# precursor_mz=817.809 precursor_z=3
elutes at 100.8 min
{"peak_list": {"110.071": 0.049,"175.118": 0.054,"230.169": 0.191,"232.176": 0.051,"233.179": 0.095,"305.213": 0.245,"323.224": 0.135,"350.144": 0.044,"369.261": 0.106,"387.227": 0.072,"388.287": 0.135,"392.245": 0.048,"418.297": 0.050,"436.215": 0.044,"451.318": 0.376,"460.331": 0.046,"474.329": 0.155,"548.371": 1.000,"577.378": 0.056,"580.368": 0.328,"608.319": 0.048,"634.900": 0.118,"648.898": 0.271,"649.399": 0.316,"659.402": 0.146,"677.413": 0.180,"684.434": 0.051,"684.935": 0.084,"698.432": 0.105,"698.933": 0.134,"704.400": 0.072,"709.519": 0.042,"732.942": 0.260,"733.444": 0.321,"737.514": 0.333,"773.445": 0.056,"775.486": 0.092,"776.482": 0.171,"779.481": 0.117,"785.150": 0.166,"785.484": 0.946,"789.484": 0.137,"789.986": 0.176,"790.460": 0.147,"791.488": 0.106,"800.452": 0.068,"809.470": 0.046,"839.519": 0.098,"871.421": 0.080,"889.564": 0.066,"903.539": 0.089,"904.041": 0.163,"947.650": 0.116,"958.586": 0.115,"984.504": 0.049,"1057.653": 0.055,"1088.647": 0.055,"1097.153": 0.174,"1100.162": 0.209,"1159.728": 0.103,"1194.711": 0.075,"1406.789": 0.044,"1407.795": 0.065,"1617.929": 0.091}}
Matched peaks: 451.318 is y1 +K[+304.2071] | 548.371 is y2 +P | 677.413 is y3 +E | 776.482 is y4 +V | 889.564 is y5 +I | 737.514 is b1 +[+304.2071]-K[+304.2071] | 369.261 is b1^2+ | 947.650 is b3 +PL | 474.329 is b3^2+ | 1159.728 is b5 +PD | 580.368 is b5^2+ | 648.898 is b6^2+ +H | 698.432 is b7^2+ +V | 659.402 is y3-H2O | 958.586 is y6-H3PO4 | 1057.653 is y7-H3PO4 | 1194.711 is y8-H3PO4 | 1406.789 is y10-H3PO4 | 732.942 is b8-H3PO4^2+ | 789.484 is b9-H3PO4^2+ | 903.539 is b11-H3PO4^2+ | 709.519 is a1 | 785.150 is prec-H3PO4^3+ | 350.144 is PDH internal | 110.071 is immonium H | 305.213 is whole tag | 649.399 is b6^2+ 13C | 698.933 is b7^2+ 13C | 733.444 is b8-H3PO4^2+ 13C | 789.986 is b9-H3PO4^2+ 13C | 904.041 is b11-H3PO4^2+ 13C | 1407.795 is y10-H3PO4 13C
Suggested sequence: [+304.2071]-K[+304.2071]PLPDHVS[+79.9663]IVEPK[+304.2071]
How sure: 99%
PTMs: a TMTpro tag on the N-terminus, a TMTpro tag on K1, phosphorylation on S8 and a TMTpro tag on K13; Formula: C91[13C]21H187N20[15N]6O31P; Cleavages seen: 10 of 12; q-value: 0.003; Residues whose order the peaks leave open: P2-L3, P4-D5

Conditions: Sample details: fraction: 1. Peptides were generated by digestion with trypsin. The peptide ions were fragmented by HCD.